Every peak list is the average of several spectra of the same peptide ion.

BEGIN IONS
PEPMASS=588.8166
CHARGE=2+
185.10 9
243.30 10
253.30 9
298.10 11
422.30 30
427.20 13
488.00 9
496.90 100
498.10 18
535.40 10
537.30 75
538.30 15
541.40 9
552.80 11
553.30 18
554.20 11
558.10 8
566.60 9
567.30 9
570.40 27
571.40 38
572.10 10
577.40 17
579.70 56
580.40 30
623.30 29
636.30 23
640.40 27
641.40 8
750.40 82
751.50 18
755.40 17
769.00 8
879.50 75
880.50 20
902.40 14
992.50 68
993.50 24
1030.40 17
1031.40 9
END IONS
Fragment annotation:
ion	m/z
b2	185.10
b3	298.10
y3	422.30
b4	427.20
y8²⁺	496.90
y4	537.30
y4+i	538.30
b5	541.40
y9²⁺	553.30
prec-H2O²⁺	579.70
b6-NH3	623.30
y5	636.30
b6	640.40
b6+i	641.40
y6	750.40
y6+i	751.50
b7	755.40
y7	879.50
y7+i	880.50
b8	902.40
y8	992.50
y8+i	993.50
b9	1030.40
b9+i	1031.40
Potential peptides:
  ALLENVDFQK (prob. 99%)
Mods: none; Intensity explained: 77%; Protein: NuA4 acetyltransferase complex subunit Tra2 (tra2, Q10064); Location: 1437-1446; Order not fixed by the main ion series: none

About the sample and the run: Source species: Schizosaccharomyces pombe. These are CID spectra. Fragment m/z values are accurate only to about 0.5.